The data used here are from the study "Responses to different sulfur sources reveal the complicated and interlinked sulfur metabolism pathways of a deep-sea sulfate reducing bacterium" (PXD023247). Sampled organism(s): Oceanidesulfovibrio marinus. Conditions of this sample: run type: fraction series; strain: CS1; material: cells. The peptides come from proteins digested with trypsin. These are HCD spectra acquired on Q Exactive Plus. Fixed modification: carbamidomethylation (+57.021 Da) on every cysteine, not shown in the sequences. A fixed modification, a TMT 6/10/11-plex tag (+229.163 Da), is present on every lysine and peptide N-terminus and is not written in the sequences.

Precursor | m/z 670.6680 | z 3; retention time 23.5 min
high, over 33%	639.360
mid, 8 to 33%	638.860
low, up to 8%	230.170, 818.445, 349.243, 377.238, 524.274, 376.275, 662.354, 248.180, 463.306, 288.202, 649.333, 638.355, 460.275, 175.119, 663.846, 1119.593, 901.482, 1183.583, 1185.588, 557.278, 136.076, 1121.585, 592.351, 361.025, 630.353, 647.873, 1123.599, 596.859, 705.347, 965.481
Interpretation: DM[Oxidation]GGVMQEVM[Oxidation]ASHK
Confidence in the match: 55%
Alternative assignments: something unlisted 45%
Precursor neutral mass: 2008.982 Da
Matched peaks:
y1 376.28
y5 818.45
b5 705.35
precursor-CH4SO+++ 649.33
intact tag 230.17